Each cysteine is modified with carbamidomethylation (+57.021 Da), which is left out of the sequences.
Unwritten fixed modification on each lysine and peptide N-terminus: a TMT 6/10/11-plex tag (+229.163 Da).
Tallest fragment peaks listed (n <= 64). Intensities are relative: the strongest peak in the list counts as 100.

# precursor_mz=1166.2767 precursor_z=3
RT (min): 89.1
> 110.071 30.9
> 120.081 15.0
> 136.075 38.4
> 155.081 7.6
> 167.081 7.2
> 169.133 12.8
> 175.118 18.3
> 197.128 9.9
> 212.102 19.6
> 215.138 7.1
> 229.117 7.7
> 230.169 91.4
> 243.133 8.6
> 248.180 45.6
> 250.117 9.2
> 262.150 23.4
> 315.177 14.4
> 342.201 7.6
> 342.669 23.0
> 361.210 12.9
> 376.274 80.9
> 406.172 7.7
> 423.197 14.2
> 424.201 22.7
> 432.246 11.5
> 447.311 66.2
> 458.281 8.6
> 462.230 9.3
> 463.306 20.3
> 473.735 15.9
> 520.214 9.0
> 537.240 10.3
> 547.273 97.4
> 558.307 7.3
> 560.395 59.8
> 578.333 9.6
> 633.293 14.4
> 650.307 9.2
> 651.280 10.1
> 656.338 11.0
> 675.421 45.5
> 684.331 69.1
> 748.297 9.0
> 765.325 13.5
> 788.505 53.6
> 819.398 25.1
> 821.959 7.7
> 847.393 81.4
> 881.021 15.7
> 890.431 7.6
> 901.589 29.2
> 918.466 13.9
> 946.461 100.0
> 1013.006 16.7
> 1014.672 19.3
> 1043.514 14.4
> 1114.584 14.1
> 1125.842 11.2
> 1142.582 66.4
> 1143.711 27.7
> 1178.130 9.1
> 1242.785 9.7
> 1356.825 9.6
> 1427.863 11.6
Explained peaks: 376.274 -> y1, 447.311 -> y2, 560.395 -> y3, 675.421 -> y4, 788.505 -> y5, 901.589 -> y6, 1014.672 -> y7, 1143.711 -> y8, 1242.785 -> y9, 1356.825 -> y10, 1427.863 -> y11, 1178.130 -> y20^2, 361.210 -> b1, 432.246 -> b2, 547.273 -> b3, 684.331 -> b4, 342.669 -> b4^2, 847.393 -> b5, 424.201 -> b5^2, 946.461 -> b6, 473.735 -> b6^2, 1043.514 -> b7, 1142.582 -> b8, 656.338 -> a4, 819.398 -> a5, 918.466 -> a6, 1114.584 -> a8, 155.081 -> int. PG, 169.133 -> int. VP-CO, 197.128 -> int. VP, 212.102 -> int. PN, 215.138 -> int. EL-CO, 229.117 -> int. VE, 243.133 -> int. EL, 342.201 -> int. VEL, 423.197 -> int. PGGPN, 537.240 -> int. PGGPNN, 110.071 -> imm H, 136.075 -> imm Y, 230.169 -> whole tag
Candidate: MADHYVPVPGGPNNNNYANVELILDIAK, 99%
Modifications: only the fixed ones
Molecular formula: C151[13C]8H248N38[15N]2O46S
Mass error: -4.1 ppm
Share of listed intensity explained: 80%
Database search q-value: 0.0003
Protein match: Acetyl-CoA carboxylase 1 (Acaca, Q5SWU9)
Position in protein: 170-197
Organism: Mus musculus
Order taken from the database: P9-Y17

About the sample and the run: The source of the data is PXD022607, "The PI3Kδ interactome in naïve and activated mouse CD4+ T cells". organism=Mus musculus. Affinity purification of biotin-tagged PI3K p110δ from primary mouse CD4+ T cells, compared with control purifications from BirA-only mice, identifies the p110δ interactome. Purifications from unstimulated and TCR-stimulated cells were compared, and the interactome of naïve CD4+ T cells was compared with that of IL-2-expanded T cell blasts. Three independent experiments were TMT10plex-labelled and pooled. Experimental condition: material: CD4+ T cell blasts; extract: streptavidin affinity purification; mixed: p110δ-AviTag vs control pull-down, unstimulated vs TCR-stimulated. The protease here was trypsin. Peptides were fragmented with HCD and the spectra were recorded on Q Exactive Plus.